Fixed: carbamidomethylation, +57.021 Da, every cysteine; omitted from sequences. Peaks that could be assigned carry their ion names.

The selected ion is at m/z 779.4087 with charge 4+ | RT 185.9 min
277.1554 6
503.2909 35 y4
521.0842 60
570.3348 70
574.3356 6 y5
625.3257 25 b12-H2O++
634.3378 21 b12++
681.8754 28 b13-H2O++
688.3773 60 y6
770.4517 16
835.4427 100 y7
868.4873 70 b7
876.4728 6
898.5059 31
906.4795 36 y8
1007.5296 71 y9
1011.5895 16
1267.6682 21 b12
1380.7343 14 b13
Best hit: LINRLEEPSGGTIIVDGEDVTAFNASQLR [90%]
Monoisotopic mass: 3113.5993 Da
Mass error: +2.0 ppm
Share of listed intensity explained: 70%
Cleavages seen: 9 of 28
Protein match: Methionine import ATP-binding protein MetN 1 (metN1, Q88RL5)
Organism: Pseudomonas putida
Precursor neutral mass: 3113.606 Da
Order not shown by the fragments: L1-E7, P8-T12, I14-V20, S26-R29

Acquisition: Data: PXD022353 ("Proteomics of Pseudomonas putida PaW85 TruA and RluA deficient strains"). Sample origin: Pseudomonas putida KT2440. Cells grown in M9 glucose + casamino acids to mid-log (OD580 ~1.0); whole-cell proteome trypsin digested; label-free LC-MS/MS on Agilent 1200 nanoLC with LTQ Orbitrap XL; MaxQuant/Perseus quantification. Recorded for this sample: strain: PaW85 (KT2440 isogenic); material: whole cells; genotype: truA deletion; medium: M9 glucose + casamino acids; time: mid-log phase. Enzyme: trypsin. The mass spectrometer was LTQ Orbitrap XL.